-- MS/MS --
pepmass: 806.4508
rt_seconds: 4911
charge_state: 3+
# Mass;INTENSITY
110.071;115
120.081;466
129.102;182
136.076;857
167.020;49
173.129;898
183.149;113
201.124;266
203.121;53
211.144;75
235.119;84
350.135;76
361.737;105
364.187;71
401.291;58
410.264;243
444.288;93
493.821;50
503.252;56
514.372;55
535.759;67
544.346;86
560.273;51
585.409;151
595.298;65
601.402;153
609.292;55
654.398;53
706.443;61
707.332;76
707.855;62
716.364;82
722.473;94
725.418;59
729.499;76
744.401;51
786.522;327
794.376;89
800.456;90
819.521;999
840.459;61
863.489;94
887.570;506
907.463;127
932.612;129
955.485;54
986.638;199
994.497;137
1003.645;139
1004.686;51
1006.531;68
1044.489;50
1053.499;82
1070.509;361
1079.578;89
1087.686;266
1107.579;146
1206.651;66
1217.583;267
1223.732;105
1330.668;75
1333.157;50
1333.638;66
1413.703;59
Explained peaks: y3 = 401.291, y5 = 601.402, y6 = 729.499, y7 = 786.522, y8 = 887.570, y8^2 = 444.288, y9 = 986.638, y9^2 = 493.821, y10 = 1087.686, y10^2 = 544.346, b6 = 654.398, b8 = 840.459, b9 = 955.485, b10 = 1070.509, b10^2 = 535.759, b11 = 1217.583, b11^2 = 609.292, b12 = 1330.668, b13^2 = 716.364, b13-18 = 1413.703, precursor-18^3 = 800.456, Imm-F = 120.081
Proposed peptides:
  EALRALADDDFLTVTGKTVRLL, probability 99%
Modified residues: none | Calculated monoisotopic mass: 2416.3326 Da | Precursor error: -0.8 ppm | Matched intensity: 35% | Bonds covered: 12 of 21 | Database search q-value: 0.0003 | Source protein: DNA replication licensing factor MCM4 (MCM4, P33991) | Protein positions: 842-863 | Species: Homo sapiens | Precursor neutral mass: 2416.331 Da

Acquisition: Species listed for the study: Escherichia coli and Homo sapiens. Sample details: strain: A549; material: cells. The peptides were not produced by a protease digestion step. Data were collected with HCD fragmentation on Orbitrap Exploris 480.